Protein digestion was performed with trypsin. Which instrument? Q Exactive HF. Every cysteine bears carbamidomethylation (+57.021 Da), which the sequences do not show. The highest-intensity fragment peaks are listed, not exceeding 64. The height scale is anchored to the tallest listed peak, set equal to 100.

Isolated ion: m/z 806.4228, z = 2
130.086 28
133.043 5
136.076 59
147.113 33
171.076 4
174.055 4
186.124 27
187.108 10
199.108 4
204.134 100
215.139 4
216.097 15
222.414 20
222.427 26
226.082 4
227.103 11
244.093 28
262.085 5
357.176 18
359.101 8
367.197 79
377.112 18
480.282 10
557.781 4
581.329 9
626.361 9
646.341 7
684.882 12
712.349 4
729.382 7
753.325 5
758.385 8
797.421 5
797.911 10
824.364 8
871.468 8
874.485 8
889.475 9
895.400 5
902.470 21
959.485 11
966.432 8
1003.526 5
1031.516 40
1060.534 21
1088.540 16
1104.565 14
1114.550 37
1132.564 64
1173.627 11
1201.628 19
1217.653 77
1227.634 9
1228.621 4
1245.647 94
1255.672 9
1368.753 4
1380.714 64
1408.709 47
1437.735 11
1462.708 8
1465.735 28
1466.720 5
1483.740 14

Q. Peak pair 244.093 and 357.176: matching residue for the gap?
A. Gap: 113.083 | Match: leucine or isoleucine (L/I) | Residue mass: 113.084

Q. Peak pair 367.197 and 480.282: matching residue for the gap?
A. Gap 113.085: leucine or isoleucine (L/I), residue mass 113.084.

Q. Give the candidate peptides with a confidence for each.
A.
  NEIIRFEETLYGK (high, 99%)

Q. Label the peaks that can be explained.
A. 147.113 = y1 +K, 204.134 = y2 +G, 367.197 = y3 +Y, 480.282 = y4 +L, 581.329 = y5 +T, 1255.672 = y10, 1368.753 = y11 +I, 684.882 = y11 2+, 244.093 = b2 +NE, 357.176 = b3 +I, 626.361 = b5 +IR, 902.470 = b7 +FE, 1031.516 = b8 +E, 1132.564 = b9 +T, 1245.647 = b10 +L, 1408.709 = b11 +Y, 1465.735 = b12 +G, 130.086 = y1-NH3, 186.124 = y2-H2O, 187.108 = y2-NH3, 226.082 = b2-H2O, 1114.550 = b9-H2O, 557.781 = b9-H2O 2+, 1227.634 = b10-H2O, 1228.621 = b10-NH3, 216.097 = a2, 1003.526 = a8, 1104.565 = a9, 1217.653 = a10, 1380.714 = a11, 1437.735 = a12, 797.421 = prec-H2O 2+, 797.911 = prec-NH3 2+, 215.139 = int. TL, 136.076 = imm Y